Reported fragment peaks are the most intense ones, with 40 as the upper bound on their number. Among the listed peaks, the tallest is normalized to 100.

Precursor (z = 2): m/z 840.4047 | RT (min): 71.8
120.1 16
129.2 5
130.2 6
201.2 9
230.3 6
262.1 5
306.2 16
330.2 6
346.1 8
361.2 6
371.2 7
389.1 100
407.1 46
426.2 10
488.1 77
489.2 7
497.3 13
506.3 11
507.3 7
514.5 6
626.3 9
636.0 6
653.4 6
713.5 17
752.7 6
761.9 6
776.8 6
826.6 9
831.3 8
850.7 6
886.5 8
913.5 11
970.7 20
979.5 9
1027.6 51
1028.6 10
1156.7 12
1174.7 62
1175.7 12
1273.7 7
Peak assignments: 120.1 (Imm-F); 129.2 (y1-H2O); 130.2 (y1-NH3); 201.2 (y2-NH3); 306.2 (b2); 389.1 (b3-H2O); 407.1 (b3); 426.2 (y4); 488.1 (b4-H2O); 489.2 (b4-H2O 13C); 497.3 (y5); 506.3 (b4); 514.5 (y11^2); 626.3 (y6); 653.4 (b5); 713.5 (y7); 826.6 (y8); 831.3 (prec-H2O^2); 913.5 (y9); 970.7 (y10); 1027.6 (y11); 1028.6 (y11 13C); 1156.7 (y12-H2O); 1174.7 (y12); 1175.7 (y12 13C); 1273.7 (y13)
Peptide call: [+43.0058]-DFTVFGGSLSEAHAAK
Match probability: 0.80
Not ruled out: none
Precursor neutral mass: 1678.795 Da

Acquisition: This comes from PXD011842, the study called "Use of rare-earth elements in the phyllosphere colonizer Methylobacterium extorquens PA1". The sample derives from Methylorubrum extorquens PA1. The sample: strain: PA1; material: bacterial cells. Digestion was done with trypsin. Instrument = Orbitrap Fusion; fragmentation = HCD. Fragments were measured at unit resolution, so match them within 0.5 m/z.